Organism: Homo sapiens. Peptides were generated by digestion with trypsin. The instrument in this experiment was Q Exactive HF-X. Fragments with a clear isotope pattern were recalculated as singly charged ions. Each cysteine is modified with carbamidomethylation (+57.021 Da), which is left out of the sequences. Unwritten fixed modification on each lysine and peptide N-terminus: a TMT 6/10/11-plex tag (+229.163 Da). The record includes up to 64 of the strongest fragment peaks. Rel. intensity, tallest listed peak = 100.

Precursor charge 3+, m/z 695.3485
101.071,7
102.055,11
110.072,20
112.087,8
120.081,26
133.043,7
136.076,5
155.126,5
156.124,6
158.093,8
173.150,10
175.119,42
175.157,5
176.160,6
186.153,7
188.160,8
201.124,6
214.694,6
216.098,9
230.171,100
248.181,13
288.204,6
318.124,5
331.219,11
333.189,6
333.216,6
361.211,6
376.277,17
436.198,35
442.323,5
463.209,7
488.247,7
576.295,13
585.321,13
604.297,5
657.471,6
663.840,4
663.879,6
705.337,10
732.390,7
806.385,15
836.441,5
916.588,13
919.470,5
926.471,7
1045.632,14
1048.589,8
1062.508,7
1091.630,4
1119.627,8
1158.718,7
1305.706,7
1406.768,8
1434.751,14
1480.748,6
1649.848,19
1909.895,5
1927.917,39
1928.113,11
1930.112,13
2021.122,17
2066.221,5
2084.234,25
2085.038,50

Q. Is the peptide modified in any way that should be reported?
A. The answer is no.

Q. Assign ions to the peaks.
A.
m/z 175.119: y1 +R
m/z 436.198: y3 +TC
m/z 1480.748: y10
m/z 361.211: b1 +M
m/z 604.297: b3 +NE
m/z 1048.589: b5 +SK
m/z 1119.627: b6 +A
m/z 1305.706: b7 +W
m/z 1434.751: b8 +E
m/z 158.093: y1-NH3
m/z 318.124: y2-NH3
m/z 333.216: a1
m/z 1091.630: a6
m/z 102.055: E immonium
m/z 112.087: R-NH3 immonium
m/z 133.043: C(cam) immonium
m/z 230.171: intact tag

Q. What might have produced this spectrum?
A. MNESKAWEVDTCR, probability 0.99

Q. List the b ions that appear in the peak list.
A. b1, b3, b5, b6, b7 and b8.

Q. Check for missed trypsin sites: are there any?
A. Yes, 1; the enzyme did not cut after K5.

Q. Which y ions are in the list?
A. y1, y3 and y10.

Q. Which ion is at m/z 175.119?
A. The ion observed at m/z 175.119 is y1. It represents the last residue (R), charge 1+.